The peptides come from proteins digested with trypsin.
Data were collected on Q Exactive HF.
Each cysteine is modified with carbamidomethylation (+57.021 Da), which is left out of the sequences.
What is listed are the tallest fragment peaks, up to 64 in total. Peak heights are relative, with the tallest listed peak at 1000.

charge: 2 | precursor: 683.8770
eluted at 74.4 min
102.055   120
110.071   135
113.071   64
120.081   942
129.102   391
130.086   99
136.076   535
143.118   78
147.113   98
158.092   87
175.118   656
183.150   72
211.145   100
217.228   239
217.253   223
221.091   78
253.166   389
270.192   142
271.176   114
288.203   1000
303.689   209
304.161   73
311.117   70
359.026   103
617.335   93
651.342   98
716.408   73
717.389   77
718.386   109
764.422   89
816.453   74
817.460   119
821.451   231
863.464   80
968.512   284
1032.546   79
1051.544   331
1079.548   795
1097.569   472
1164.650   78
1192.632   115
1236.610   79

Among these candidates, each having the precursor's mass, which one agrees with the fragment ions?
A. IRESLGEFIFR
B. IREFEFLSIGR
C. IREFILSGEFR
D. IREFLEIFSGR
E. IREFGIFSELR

Candidate E: IREFGIFSELR. The matched b and y ions number 5 for A, 6 for B, 6 for C, 6 for D and 12 for E.

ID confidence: confident
Identified fragments:
- y1, 175.12
- y2, 288.20
- y5, 651.34
- y6, 764.42
- y7, 821.45
- y8, 968.51
- y9, 1097.57
- b2, 270.19
- b6, 716.41
- b7, 863.46
- b9, 1079.55
- b10, 1192.63
- y1-NH3, 158.09
- y2-NH3, 271.18
- b2-NH3, 253.17
- immonium E, 102.06
- immonium F, 120.08